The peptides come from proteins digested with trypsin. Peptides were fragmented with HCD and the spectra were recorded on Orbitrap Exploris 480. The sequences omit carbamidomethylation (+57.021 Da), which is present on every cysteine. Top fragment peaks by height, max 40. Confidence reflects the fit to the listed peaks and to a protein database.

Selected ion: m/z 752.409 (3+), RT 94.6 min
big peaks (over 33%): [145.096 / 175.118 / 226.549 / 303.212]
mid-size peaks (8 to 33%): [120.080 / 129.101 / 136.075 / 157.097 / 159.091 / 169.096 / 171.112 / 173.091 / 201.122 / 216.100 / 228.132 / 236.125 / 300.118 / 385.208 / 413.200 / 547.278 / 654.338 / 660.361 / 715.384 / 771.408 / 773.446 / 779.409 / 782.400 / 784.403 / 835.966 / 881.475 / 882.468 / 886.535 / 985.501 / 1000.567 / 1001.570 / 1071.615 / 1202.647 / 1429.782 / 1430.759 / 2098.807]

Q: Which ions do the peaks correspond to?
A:
mz,ion
175.118,y1 +R
303.212,y2 +K
547.278,y4 +ED
660.361,y5 +L
773.446,y6 +L
886.535,y7 +L
1000.567,y8 +N
1071.615,y9 +A
1202.647,y10 +M
1429.782,y13 +GAV
715.384,y13++
779.409,y14++ +Q
835.966,y15++ +L
173.091,b2 +TA
145.096,a2
169.096,internal AP
171.112,internal AV
228.132,internal NL
300.118,internal PSD
413.200,internal PSDI
654.338,internal PSDILQ

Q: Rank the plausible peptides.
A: TAPSDILQGAVMANLLLEDKR (99%)

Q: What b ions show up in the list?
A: b2.

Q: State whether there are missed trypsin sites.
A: 1 missed: after K20.